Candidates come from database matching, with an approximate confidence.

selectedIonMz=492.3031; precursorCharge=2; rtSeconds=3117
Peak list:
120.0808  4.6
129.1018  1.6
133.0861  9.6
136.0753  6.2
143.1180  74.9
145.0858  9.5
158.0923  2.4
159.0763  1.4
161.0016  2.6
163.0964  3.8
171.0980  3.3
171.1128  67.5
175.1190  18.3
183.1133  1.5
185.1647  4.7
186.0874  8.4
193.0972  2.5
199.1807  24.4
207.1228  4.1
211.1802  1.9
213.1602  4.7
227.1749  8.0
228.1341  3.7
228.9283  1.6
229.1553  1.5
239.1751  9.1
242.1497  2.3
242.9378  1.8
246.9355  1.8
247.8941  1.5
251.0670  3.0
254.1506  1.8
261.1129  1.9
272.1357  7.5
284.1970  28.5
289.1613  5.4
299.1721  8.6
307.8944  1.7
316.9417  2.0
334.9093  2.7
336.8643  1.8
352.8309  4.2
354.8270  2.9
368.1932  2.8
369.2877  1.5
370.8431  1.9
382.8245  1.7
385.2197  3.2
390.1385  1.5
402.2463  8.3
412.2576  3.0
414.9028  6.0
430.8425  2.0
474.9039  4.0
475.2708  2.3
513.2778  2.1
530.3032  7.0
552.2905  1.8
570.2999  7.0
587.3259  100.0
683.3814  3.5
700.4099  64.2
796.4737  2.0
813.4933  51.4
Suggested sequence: AVLLGQLNR (confidence 0.99)
Mods: none
Molecular formula: C43H78N14O12
Precursor error: -0.7 ppm
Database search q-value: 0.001
Organism: Salpingoeca rosetta
Measured neutral mass: 982.592 Da
Residues whose order the peaks leave open: A1-V2
Assigned peaks:
175.1190,y(1)
289.1613,y(2)
402.2463,y(3)
530.3032,y(4)
587.3259,y(5)
700.4099,y(6)
813.4933,y(7)
171.1128,b(2)
284.1970,b(3)
158.0923,y(1)-NH3
272.1357,y(2)-NH3
385.2197,y(3)-NH3
513.2778,y(4)-NH3
570.2999,y(5)-NH3
683.3814,y(6)-NH3
796.4737,y(7)-NH3
143.1180,a(2)
185.1647,int VL-CO
186.0874,int GQ
199.1807,int LL-CO
213.1602,int VL
227.1749,int LL
228.1341,int LN
242.1497,int QL
299.1721,int LGQ
412.2576,int LLGQ

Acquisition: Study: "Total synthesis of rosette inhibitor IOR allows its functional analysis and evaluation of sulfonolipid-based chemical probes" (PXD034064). The sample was digested using trypsin.